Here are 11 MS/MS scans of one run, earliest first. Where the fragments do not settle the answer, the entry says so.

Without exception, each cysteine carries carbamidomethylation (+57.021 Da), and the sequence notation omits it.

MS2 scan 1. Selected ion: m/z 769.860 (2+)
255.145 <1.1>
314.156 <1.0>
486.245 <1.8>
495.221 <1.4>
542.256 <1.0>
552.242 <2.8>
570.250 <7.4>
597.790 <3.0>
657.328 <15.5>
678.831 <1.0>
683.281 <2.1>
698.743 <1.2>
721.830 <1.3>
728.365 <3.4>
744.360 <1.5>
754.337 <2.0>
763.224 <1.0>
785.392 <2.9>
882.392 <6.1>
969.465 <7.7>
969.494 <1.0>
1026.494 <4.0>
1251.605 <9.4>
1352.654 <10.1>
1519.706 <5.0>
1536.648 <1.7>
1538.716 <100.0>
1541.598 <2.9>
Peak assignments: none made
Best candidate: unassigned

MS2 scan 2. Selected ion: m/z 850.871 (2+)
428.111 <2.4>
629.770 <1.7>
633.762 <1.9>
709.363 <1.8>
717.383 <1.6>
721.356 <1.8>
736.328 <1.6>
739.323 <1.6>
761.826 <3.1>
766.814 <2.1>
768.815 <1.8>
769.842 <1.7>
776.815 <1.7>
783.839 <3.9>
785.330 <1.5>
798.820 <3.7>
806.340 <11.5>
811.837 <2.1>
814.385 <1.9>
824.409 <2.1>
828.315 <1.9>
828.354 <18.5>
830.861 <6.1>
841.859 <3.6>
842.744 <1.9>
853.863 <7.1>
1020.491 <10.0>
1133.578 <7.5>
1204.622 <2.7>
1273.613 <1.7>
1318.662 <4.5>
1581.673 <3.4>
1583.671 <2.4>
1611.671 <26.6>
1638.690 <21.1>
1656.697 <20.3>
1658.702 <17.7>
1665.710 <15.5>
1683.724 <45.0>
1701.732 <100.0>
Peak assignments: none made
Best candidate: not identified

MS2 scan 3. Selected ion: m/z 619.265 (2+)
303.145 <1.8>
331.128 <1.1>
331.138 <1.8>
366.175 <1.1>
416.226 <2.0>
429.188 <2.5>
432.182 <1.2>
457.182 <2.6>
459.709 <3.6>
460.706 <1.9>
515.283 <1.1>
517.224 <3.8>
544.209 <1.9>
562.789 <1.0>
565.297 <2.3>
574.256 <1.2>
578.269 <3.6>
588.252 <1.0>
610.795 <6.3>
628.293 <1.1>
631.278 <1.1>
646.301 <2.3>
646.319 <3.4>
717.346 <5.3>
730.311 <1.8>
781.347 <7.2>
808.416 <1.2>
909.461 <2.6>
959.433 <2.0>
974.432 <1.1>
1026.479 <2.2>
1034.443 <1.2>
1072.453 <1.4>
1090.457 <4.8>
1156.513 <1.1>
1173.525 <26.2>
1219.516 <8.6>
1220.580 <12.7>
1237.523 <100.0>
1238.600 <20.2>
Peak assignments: none made
Best candidate: unidentified

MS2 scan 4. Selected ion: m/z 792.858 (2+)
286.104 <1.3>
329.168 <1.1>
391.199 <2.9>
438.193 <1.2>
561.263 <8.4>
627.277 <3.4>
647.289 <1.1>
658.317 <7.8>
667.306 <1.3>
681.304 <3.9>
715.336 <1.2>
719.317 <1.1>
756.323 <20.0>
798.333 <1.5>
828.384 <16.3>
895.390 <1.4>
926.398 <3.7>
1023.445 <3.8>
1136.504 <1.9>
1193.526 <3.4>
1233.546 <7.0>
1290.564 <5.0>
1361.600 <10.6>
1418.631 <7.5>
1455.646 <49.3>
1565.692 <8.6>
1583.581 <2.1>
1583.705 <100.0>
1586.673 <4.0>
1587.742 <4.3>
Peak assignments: none made
Best candidate: unidentified

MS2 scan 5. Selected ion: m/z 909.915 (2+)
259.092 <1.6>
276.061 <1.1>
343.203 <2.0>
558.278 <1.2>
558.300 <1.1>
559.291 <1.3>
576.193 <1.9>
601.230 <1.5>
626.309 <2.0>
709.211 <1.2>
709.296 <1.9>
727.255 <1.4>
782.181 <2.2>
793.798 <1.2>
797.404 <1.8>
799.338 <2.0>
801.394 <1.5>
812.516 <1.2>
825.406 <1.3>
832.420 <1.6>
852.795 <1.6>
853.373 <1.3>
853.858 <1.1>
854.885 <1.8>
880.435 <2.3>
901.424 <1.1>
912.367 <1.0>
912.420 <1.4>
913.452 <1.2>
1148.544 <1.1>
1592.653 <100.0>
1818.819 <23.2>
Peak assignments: none made
Best candidate: not identified

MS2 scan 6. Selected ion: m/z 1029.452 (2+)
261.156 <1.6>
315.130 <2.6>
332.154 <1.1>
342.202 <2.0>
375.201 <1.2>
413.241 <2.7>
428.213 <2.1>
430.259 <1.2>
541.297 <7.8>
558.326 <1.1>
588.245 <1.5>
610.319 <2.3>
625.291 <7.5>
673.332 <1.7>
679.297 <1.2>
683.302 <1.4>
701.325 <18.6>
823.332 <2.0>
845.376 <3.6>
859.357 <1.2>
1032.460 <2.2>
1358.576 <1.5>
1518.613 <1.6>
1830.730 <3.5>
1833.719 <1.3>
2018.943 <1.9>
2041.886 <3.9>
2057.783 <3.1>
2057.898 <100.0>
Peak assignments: none made
Best candidate: not identified
Seems to contain ions of: IIDAQCPNGGWGYSYNNK/2 at m/z 1028.96, with 261.16 y2 | 342.20 b3 | 375.20 y3 | 413.24 b4 | 541.30 b5 | 625.29 y5 | 701.33 b6 | 845.38 y7

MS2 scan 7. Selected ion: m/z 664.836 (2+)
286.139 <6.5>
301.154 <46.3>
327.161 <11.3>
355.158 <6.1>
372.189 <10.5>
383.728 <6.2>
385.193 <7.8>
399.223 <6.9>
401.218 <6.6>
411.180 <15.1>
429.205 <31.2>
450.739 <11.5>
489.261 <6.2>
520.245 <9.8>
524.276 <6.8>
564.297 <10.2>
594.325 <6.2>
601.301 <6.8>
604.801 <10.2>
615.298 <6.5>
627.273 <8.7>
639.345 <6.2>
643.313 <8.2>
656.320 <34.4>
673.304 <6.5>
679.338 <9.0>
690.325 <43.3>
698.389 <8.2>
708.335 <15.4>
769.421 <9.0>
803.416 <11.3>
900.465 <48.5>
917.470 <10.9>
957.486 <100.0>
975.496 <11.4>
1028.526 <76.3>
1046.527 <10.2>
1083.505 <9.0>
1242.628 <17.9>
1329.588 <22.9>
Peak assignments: none made
Best candidate: not identified

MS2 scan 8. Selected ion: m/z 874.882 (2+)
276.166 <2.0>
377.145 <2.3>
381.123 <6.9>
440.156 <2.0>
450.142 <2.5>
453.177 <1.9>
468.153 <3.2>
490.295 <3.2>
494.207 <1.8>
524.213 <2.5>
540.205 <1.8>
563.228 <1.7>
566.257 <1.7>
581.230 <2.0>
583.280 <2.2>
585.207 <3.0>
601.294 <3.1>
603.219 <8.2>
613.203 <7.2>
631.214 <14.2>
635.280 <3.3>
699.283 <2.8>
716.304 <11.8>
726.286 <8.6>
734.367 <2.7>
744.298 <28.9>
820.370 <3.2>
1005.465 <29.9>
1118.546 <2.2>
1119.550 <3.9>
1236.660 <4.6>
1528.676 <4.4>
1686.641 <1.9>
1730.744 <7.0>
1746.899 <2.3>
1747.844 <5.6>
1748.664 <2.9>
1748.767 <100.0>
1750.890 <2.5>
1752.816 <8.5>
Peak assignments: none made
Best candidate: no reliable match

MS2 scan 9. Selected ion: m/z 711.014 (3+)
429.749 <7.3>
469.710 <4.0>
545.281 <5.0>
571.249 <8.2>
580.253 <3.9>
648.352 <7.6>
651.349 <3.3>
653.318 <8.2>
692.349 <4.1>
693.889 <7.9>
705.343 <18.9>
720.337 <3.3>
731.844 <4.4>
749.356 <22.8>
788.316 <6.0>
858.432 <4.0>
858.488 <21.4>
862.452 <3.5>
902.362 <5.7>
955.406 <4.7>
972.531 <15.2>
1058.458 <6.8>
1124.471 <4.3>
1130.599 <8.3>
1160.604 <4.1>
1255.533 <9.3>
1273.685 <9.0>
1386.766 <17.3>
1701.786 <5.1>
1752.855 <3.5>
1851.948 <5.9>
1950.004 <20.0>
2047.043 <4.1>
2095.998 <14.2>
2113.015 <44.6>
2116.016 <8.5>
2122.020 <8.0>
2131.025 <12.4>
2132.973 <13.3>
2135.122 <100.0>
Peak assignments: none made
Best candidate: no confident match

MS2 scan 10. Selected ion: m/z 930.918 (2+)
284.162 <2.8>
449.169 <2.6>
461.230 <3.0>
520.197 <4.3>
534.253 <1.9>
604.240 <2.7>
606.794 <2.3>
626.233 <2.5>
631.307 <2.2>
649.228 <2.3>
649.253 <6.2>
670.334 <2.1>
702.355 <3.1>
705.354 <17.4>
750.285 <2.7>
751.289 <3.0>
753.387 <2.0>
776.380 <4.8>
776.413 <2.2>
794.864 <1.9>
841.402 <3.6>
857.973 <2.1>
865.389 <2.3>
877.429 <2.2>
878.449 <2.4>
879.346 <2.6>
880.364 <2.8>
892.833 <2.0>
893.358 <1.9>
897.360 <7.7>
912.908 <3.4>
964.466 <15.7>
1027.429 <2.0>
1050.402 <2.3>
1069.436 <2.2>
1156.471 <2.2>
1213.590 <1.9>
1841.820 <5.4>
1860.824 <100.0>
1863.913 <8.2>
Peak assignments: none made
Best candidate: no reliable match

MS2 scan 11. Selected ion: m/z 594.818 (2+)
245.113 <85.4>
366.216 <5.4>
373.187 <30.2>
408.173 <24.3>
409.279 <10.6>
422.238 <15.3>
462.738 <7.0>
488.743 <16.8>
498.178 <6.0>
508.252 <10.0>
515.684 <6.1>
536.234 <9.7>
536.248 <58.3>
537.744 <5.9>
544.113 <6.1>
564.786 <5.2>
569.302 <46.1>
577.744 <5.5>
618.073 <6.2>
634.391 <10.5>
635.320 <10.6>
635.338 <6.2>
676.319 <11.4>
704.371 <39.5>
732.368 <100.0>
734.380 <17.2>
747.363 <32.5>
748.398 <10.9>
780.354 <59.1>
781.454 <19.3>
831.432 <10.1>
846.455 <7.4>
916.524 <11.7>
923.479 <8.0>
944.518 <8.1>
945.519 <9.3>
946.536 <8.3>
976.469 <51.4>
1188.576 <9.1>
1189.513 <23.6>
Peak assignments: none made
Best candidate: no reliable match

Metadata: The analysed material came from Akkermansia muciniphila ATCC BAA-835. Protease used: trypsin. The experiment used timsTOF Pro as its mass spectrometer.